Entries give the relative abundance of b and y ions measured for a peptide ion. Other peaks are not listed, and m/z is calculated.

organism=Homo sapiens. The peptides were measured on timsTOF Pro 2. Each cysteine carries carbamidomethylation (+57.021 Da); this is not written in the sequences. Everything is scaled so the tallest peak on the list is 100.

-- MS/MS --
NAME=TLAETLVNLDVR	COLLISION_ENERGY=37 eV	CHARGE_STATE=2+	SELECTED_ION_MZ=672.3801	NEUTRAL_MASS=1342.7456
mass/charge	I	ion
215.139	88.6	b2
286.176	100.0	b3
516.266	67.0	b5
616.341	62.5	y5
715.410	76.1	y6
728.419	67.0	b7
828.494	62.5	y7
929.541	42.0	y8
1058.584	50.0	y9
1129.621	80.7	y10
1242.705	23.9	y11

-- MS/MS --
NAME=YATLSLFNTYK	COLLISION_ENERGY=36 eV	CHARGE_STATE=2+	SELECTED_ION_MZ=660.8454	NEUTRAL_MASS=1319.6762
mass/charge	I	ion
235.108	41.7	b2
310.176	22.3	y2
336.155	31.8	b3
411.224	31.4	y3
525.267	52.3	y4
672.335	65.0	y5
785.419	8.8	y6
796.424	11.7	b7
872.451	100.0	y7
985.535	57.6	y8
1086.583	59.4	y9
1157.620	3.5	y10

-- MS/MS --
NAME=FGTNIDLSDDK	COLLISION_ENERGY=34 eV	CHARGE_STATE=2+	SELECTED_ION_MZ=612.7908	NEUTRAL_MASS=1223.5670
mass/charge	I	ion
306.145	100.0	b3
464.199	43.1	y4
577.283	56.2	y5
648.299	69.3	b6
692.310	31.4	y6
805.394	16.1	y7
919.437	49.6	y8
1077.506	32.1	y10

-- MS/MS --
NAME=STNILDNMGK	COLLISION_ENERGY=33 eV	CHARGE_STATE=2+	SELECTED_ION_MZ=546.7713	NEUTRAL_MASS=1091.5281
mass/charge	I	ion
303.130	64.8	b3
335.175	62.1	y3
449.218	100.0	y4
564.245	79.6	y5
677.329	76.9	y6
790.413	33.3	y7
904.456	57.4	y8

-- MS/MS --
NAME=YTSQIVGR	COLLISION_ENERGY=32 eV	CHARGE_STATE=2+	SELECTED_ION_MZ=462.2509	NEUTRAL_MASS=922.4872
mass/charge	I	ion
331.209	28.5	y3
444.293	18.0	y4
572.352	10.5	y5
659.383	100.0	y6
760.431	60.3	y7

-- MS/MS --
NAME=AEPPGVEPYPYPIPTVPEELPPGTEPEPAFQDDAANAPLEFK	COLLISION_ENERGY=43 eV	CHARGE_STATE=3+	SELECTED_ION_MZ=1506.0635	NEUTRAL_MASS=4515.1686
mass/charge	I	ion
551.282	93.2	b6
633.361	100.0	y5
680.325	60.8	b7
704.398	36.5	y6
817.396	83.8	y15(2+)
818.441	97.3	y7
930.444	51.3	y17(2+)
1171.053	89.2	y22(2+)
1318.627	56.8	y12
1405.164	29.7	y26(2+)
1410.694	18.9	b13
1507.747	59.4	b14
1658.817	28.4	y31(2+)

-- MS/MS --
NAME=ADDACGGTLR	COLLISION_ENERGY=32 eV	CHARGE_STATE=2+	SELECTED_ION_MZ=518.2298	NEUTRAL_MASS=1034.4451
mass/charge	I	ion
503.294	94.7	y5
663.324	77.6	y6
734.361	100.0	y7
849.388	63.1	y8
964.415	47.4	y9

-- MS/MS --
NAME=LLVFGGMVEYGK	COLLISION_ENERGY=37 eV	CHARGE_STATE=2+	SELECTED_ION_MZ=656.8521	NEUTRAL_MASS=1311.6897
mass/charge	I	ion
227.175	62.6	b2
326.244	47.5	b3
367.198	66.5	y3
496.240	79.7	y4
530.334	98.1	b5
595.309	56.3	y5
726.349	34.8	y6
783.371	29.1	y7
840.392	72.8	y8
987.460	100.0	y9
1086.529	15.8	y10
1199.613	5.7	y11

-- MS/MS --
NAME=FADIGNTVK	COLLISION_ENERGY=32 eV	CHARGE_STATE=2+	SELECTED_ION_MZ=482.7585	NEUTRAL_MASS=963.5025
mass/charge	I	ion
334.140	56.3	b3
347.229	52.9	y3
447.224	98.8	b4
461.272	75.9	y4
518.293	100.0	y5
631.377	23.0	y6
746.404	89.6	y7
817.441	50.6	y8

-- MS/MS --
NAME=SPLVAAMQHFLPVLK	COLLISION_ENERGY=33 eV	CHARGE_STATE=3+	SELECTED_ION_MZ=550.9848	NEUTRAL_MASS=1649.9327
mass/charge	I	ion
298.176	72.2	b3
456.318	48.7	y4
541.776	100.0	b10(2+)
569.402	46.9	y5
627.855	40.0	y11(2+)
677.389	60.0	y12(2+)
716.471	37.4	y6
981.588	9.6	y8

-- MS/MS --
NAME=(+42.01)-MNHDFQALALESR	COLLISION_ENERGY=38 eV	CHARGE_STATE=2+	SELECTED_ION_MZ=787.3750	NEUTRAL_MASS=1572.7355
mass/charge	I	ion
262.151	37.7	y2
391.194	75.3	y3
425.160	38.4	b3
504.278	34.1	y4
540.187	57.2	b4
575.315	100.0	y5
687.255	34.8	b5
688.399	34.1	y6
759.436	19.6	y7
815.314	27.5	b6
886.351	32.6	b7
887.495	35.5	y8
999.435	8.7	b8
1034.563	70.3	y9
1070.472	31.2	b9
1149.590	16.7	y10

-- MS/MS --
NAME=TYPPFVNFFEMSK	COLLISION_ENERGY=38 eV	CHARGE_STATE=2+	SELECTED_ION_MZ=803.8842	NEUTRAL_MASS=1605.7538
mass/charge	I	ion
234.145	90.6	y2
265.118	62.4	b2
365.185	100.0	y3
641.296	11.8	y5
788.365	65.9	y6
902.408	57.7	y7
1001.476	28.2	y8
1148.544	63.5	y9
1242.583	36.5	b10
1245.597	45.9	y10
1342.650	24.7	y11

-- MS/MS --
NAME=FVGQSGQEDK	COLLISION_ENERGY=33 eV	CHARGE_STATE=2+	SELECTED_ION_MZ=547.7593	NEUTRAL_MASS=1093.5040
mass/charge	I	ion
247.144	91.8	b2
519.241	100.0	y4
576.262	37.2	y5
663.294	29.1	y6
791.353	64.0	y7
848.374	96.5	y8
948.406	88.4	b9